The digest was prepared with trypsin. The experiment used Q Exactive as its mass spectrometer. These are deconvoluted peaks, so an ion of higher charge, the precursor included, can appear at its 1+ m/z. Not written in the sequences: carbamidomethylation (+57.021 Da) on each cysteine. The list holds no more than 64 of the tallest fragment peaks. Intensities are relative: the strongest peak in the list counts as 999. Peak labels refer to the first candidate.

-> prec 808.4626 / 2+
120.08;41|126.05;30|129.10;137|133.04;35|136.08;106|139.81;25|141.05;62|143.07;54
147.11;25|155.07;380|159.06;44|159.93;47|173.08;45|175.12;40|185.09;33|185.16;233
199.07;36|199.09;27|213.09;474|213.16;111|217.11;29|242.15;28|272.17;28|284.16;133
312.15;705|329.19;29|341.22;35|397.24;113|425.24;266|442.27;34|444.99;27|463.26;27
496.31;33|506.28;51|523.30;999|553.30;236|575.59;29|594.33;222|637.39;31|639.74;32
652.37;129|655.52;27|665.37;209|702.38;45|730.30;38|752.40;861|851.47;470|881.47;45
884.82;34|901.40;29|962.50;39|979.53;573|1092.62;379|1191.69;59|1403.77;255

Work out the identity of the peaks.
175.12 y1, 185.09 int. PD-CO, 185.16 a2, 213.09 int. PD, 213.16 b2, 242.15 int. LQ, 272.17 y2, 312.15 int. PDV, 329.19 y3, 341.22 int. VLQ, 397.24 a4, 425.24 b4, 506.28 y5-NH3, 523.30 y5, 553.30 int. PDVLQ, 594.33 y6, 637.39 b6, 652.37 int. PDVLQV, 665.37 y7, 702.38 y14(2+), 752.40 y8, 851.47 y9, 962.50 y10-NH3, 979.53 y10, 1092.62 y11, 1191.69 y12, 1403.77 y14

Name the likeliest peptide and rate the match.
VLPDVLQVSAAPPGPR (confidence 0.99)

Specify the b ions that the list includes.
b2, b4 and b6.

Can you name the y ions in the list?
y1, y2, y3, y5, y6, y7, y8, y9, y10, y11, y12 and y14.

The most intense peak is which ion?
The peak at m/z 523.30 belongs to y5, i.e. the last 5 residues (PPGPR), charge 1+.